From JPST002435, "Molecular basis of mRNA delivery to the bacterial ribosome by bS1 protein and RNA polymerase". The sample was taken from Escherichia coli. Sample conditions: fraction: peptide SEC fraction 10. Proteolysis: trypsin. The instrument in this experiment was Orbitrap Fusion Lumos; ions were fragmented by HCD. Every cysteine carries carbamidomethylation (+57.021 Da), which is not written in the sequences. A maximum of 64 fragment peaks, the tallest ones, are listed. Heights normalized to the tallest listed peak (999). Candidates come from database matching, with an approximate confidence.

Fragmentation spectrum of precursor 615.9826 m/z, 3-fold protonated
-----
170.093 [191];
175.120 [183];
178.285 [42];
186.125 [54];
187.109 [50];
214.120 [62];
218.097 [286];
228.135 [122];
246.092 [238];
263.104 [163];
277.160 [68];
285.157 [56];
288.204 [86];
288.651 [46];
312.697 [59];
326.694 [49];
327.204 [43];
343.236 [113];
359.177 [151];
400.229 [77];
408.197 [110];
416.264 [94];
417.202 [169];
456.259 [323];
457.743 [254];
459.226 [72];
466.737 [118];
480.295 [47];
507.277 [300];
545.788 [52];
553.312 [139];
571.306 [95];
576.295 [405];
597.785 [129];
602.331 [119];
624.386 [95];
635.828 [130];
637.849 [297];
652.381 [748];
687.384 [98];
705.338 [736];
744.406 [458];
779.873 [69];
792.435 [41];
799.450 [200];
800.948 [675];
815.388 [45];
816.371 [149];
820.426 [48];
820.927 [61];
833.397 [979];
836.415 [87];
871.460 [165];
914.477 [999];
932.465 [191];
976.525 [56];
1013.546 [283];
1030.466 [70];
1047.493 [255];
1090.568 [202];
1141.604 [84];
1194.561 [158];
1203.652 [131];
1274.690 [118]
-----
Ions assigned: 175.120: y1 | 288.204: y2 | 416.264: y3 | 576.295: y4 | 288.651: y4(2+) | 705.338: y5 | 833.397: y6 | 417.202: y6(2+) | 932.465: y7 | 466.737: y7(2+) | 1047.493: y8 | 1194.561: y9 | 597.785: y9(2+) | 456.259: b4 | 553.312: b5 | 277.160: b5(2+) | 652.381: b6 | 326.694: b6(2+) | 799.450: b7 | 400.229: b7(2+) | 914.477: b8 | 457.743: b8(2+) | 1013.546: b9 | 507.277: b9(2+) | 1141.604: b10 | 571.306: b10(2+) | 635.828: b11(2+) | 779.873: b13(2+) | 836.415: b14(2+) | 815.388: y6-18 | 816.371: y6-17 | 408.197: y6-18(2+) | 1030.466: y8-17 | 624.386: a6 | 228.135: int VQ | 263.104: int FD | 459.226: int PVFD
Possible identities: {"RLGEPVFDVQECQIR": "99%"}
PTMs: only the fixed ones; Molecular formula: C79H128N24O25S; Backbone bonds with an ion: 11 of 14; Source protein: DNA-directed RNA polymerase subunit beta (rpoB, P0A8V4); Protein positions: 74-88; Organism: Escherichia coli; Neutral mass: 1844.926 Da; Peptide ends: one end was not made by the enzyme